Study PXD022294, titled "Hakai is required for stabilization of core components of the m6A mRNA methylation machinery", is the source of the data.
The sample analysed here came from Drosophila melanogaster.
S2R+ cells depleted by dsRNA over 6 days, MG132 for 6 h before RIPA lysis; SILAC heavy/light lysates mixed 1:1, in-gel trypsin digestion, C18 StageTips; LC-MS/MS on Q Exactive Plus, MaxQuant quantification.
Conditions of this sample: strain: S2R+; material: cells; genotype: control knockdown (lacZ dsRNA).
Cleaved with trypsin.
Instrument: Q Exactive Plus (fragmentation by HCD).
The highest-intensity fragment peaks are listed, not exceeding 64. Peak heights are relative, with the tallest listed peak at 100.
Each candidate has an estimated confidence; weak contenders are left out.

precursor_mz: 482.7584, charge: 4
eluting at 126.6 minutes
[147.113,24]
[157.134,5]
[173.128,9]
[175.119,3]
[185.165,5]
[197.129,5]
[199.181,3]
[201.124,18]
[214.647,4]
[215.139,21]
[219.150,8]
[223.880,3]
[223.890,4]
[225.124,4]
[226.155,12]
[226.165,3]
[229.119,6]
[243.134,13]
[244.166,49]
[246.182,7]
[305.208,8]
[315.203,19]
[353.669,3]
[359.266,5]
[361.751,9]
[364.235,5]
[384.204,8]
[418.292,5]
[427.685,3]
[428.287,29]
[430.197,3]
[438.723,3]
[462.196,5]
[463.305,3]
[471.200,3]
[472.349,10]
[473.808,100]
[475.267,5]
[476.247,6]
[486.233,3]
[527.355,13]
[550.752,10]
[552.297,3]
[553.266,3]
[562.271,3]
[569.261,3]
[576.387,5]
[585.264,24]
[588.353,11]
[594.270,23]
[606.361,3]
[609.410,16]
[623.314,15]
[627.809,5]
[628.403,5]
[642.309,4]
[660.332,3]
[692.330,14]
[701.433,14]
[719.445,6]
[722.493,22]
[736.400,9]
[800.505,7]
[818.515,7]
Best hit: FVHFVGHM[+15.9949]ESITVLAPK (confidence 0.99)
PTMs: oxidation on M8
Monoisotopic mass: 1927.0026 Da
Mass error: +1.0 ppm
Explained intensity: 37%
Bond coverage: 10 of 16
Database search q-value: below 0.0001
Peak labels:
- 147.113: y1+
- 244.166: y2+
- 315.203: y3+
- 428.287: y4+
- 214.647: y4++
- 527.355: y5+
- 628.403: y6+
- 384.204: b3+
- 486.233: b8++
- 550.752: b9++
- 594.270: b10++
- 226.155: y2-H2O+
- 585.264: b10-H2O++
- 692.330: b12-H2O++
- 219.150: a2+
Looks chimeric with: ELLHLLVK [z=2] - b2+ 243.134, y2+ 246.182, y3+ 359.266, y4+ 472.349, b5+ 606.361, y5+ 609.410, b6+ 719.445, y6+ 722.493, b7+ 818.515